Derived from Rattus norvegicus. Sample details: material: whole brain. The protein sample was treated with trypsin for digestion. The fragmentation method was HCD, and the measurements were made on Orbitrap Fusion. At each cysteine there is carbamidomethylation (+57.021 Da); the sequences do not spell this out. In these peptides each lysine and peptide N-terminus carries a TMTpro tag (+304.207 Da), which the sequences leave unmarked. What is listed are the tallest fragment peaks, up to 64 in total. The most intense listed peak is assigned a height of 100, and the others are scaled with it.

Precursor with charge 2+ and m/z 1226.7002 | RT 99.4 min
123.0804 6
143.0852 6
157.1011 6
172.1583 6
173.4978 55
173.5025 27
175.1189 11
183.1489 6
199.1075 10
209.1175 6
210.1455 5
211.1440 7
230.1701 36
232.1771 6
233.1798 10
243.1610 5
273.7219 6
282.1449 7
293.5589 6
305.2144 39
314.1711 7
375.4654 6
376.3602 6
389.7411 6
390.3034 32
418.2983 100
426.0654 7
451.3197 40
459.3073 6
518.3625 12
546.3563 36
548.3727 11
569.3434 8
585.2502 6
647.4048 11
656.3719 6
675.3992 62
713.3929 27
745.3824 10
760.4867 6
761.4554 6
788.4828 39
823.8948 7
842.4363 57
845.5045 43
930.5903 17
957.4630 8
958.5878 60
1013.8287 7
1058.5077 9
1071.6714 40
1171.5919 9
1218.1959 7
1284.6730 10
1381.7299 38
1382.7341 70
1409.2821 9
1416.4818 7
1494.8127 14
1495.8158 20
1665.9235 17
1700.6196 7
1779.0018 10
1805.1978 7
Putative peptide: LQELGLLPLLTDEGSVRPTP - 99%
Mods: only the fixed ones | Chemical formula: C104[13C]7H187N25[15N]2O34 | Error: -2.1 ppm | Matched intensity: 62% | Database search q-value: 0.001 | Protein: Single-strand selective monofunctional uracil-DNA glycosylase (Smug1, Q811Q1) | Protein positions: 259-278 | Taxon: Rattus norvegicus | Precursor neutral mass: 2451.386 Da | Residues the ladder does not order: V16-R17, P18-P20
Assignments: 183.1489: int. LP-CO | 199.1075: y2-H2O+ | 211.1440: int. LP | 305.2144: cleaved tag | 314.1711: y3+ | 390.3034: a1+ | 418.2983: b1+ | 518.3625: a2+ | 546.3563: b2+ | 569.3434: y5+ | 647.4048: a3+ | 656.3719: y6+ | 675.3992: b3+ | 713.3929: y7+ | 760.4867: a4+ | 788.4828: b4+ | 842.4363: y8+ | 845.5045: b5+ | 930.5903: a6+ | 957.4630: y9+ | 958.5878: b6+ | 1058.5077: y10+ | 1071.6714: b7+ | 1171.5919: y11+ | 1218.1959: precursor-NH3++ | 1284.6730: y12+ | 1381.7299: y13+ | 1494.8127: y14+ | 1495.8158: y14+ iso1